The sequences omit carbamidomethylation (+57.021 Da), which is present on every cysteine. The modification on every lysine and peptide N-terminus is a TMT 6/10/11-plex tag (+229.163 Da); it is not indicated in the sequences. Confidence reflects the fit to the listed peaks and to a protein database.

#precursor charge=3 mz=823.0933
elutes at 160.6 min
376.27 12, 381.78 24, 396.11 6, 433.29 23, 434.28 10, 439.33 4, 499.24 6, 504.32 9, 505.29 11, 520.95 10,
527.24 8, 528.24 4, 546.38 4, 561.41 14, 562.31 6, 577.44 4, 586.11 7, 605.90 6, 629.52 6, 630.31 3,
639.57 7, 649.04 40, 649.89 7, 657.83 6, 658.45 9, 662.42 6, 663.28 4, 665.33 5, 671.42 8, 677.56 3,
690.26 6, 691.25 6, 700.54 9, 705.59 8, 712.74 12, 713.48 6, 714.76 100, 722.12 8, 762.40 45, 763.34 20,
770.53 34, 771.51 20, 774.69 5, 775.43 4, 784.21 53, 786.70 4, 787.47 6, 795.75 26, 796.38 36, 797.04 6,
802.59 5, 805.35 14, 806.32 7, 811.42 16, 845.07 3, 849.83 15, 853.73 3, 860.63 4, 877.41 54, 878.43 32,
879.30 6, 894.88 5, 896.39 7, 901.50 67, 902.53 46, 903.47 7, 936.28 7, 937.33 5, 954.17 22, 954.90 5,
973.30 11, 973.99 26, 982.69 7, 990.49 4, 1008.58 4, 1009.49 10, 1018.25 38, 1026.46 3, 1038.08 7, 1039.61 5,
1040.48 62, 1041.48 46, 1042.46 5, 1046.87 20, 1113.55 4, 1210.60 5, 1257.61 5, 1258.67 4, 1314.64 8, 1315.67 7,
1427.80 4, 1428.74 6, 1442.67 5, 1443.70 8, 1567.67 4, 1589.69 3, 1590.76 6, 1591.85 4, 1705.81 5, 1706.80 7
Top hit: LASGIVMPDGSGIYDPCEK
Confidence in the match: 99%
Calculated monoisotopic mass: 2466.2540 Da
Error: +1.6 ppm
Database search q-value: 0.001
From protein: Interleukin enhancer-binding factor 3 (ILF3, Q12906)
Location: 279-297
Protein's organism: Homo sapiens
Precursor neutral mass: 2466.258 Da
Residues whose order the peaks leave open: L1-I5, P8-D9, G10-S11
Peak labels:
| m/z | ion |
|---|---|
| 376.27 | y1 |
| 381.78 | y4(2+) |
| 505.29 | y2 |
| 520.95 | y6(2+) |
| 629.52 | b11(2+) |
| 649.04 | b12-H2O(2+) or y9(2+) |
| 657.83 | b12(2+) |
| 665.33 | y3 |
| 671.42 | b5 |
| 714.76 | b13(2+) |
| 762.40 | y4 |
| 763.34 | y4+i |
| 770.53 | b6 |
| 771.51 | b6+i |
| 784.21 | y12(2+) |
| 796.38 | b14(2+) |
| 849.83 | y13(2+) |
| 877.41 | y5 |
| 878.43 | y5+i |
| 901.50 | b7 |
| 902.53 | b7+i |
| 1040.48 | y6 |
| 1041.48 | y6+i |
| 1046.87 | b18(2+) |
| 1113.55 | b9 |
| 1210.60 | y8 |
| 1257.61 | b11 |
| 1258.67 | b11+i |
| 1314.64 | b12 |
| 1315.67 | b12+i |
| 1427.80 | b13 |
| 1590.76 | b14 |
| 1591.85 | b14+i |
| 1705.81 | b15 |

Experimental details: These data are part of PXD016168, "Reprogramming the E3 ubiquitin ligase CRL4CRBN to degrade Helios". The sample was obtained from Homo sapiens. Sample conditions: run type: fraction series; strain: Jurkat; material: cells; health: T-cell acute lymphoblastic leukemia cell line; time: 4 hours; tmt channels: vehicle (DMSO) x3, ALV1 1 µM, ALV2 1 µM; fraction: 1. Protein digestion was performed with trypsin. Which instrument and fragmentation? Orbitrap Fusion Lumos and CID. Expect fragment mass errors of up to 0.5 m/z.